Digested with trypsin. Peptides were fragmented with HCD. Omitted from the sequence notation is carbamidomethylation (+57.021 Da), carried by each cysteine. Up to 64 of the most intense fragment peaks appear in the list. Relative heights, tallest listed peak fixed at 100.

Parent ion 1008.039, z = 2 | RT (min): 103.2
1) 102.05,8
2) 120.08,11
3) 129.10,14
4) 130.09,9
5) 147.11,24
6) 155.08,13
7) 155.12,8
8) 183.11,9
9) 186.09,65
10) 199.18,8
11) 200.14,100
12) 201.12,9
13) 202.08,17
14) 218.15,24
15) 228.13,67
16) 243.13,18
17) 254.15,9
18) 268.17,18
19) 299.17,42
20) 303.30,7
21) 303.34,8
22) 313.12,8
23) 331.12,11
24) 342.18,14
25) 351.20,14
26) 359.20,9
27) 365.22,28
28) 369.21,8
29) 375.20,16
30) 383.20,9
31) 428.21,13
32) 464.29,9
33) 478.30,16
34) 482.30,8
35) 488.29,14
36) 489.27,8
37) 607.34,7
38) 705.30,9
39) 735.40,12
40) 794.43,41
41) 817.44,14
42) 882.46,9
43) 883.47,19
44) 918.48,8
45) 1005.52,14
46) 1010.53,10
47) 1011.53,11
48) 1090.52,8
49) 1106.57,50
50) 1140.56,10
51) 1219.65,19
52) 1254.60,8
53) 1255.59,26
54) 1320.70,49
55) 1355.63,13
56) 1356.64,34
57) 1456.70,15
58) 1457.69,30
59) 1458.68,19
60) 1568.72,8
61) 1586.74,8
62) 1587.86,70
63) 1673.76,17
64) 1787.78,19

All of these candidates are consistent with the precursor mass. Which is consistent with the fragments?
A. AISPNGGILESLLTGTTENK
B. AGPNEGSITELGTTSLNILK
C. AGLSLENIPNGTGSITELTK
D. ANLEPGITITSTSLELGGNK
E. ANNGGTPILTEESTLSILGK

Final answer: D, ANLEPGITITSTSLELGGNK. Per candidate, the matched b and y ions number 2 for A, 1 for B, 1 for C, 14 for D and 2 for E.

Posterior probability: 99%
Fragment annotation: 102.05: imm(E), 129.10: y1-H2O, 130.09: y1-NH3, 147.11: y1, 186.09: b2, 228.13: int. LGG, 268.17: int. PGI, 299.17: b3, 342.18: int. LGGN, 369.21: int. PGIT, 375.20: y4, 428.21: b4, 482.30: int. PGITI, 488.29: y5, 794.43: y16^2, 817.44: y8, 918.48: y9, 1005.52: y10, 1106.57: y11, 1219.65: y12, 1320.70: y13, 1587.86: y16